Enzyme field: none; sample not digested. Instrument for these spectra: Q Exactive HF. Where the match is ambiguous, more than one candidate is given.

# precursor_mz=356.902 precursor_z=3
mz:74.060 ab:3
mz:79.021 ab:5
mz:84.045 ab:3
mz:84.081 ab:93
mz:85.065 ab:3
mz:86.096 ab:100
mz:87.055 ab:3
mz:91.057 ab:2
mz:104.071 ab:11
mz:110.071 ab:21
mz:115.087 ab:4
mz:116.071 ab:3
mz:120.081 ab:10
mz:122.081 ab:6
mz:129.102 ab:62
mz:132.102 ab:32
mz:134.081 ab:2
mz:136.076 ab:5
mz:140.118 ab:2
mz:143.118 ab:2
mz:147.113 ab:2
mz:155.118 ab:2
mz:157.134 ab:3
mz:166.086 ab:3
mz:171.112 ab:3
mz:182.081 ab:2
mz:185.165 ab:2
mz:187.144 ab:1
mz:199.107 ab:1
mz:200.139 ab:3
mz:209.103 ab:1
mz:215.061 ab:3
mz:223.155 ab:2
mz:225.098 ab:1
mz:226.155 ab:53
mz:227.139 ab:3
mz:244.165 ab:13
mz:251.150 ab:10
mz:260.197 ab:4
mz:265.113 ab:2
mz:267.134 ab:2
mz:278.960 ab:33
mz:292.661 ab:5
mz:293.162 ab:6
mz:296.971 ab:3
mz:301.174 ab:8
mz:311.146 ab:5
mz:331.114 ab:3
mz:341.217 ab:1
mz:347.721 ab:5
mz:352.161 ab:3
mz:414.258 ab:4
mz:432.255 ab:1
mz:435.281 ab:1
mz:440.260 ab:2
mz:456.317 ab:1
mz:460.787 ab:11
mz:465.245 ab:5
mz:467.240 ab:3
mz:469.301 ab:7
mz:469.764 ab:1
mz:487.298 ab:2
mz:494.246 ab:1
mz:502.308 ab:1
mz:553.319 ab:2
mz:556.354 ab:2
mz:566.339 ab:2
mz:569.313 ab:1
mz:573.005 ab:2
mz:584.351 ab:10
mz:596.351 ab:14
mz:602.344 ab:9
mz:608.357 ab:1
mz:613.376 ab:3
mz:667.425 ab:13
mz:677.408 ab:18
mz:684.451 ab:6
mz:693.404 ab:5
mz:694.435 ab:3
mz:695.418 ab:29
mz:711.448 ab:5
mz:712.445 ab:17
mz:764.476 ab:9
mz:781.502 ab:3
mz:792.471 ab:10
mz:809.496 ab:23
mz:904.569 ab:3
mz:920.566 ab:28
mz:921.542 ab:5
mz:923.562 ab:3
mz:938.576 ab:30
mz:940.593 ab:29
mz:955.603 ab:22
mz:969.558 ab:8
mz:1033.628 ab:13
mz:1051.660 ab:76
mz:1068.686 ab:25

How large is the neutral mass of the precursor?
1067.684 Da, calculated as (m/z − 1.00728) × 3.

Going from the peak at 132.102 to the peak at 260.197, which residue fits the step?
Delta = 128.095; match: lysine (K) (residue mass 128.095).

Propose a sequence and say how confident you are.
{"KAREKVPKL": "99%"}

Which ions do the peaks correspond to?
y1 at 132.102, y2 at 260.197, y4 at 456.317, y7++ at 435.281, y8 at 940.593, b2 at 200.139, b5 at 613.376, b6 at 712.445, b7 at 809.496, b8++ at 469.301, y8-NH3 at 923.562, b5-NH3 at 596.351, b6-H2O at 694.435, b6-NH3 at 695.418, b6-H2O++ at 347.721, b7-NH3 at 792.471, b8-NH3 at 920.566, b8-NH3++ at 460.787, a6 at 684.451, a7 at 781.502, precursor at 1068.686, E-H2O immonium at 84.045, K-NH3 immonium at 84.081, L/I immonium at 86.096

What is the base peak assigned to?
m/z 86.096 is identified as L/I immonium, representing the immonium ion of leucine or isoleucine.

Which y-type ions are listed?
y1, y2, y4, y7 and y8.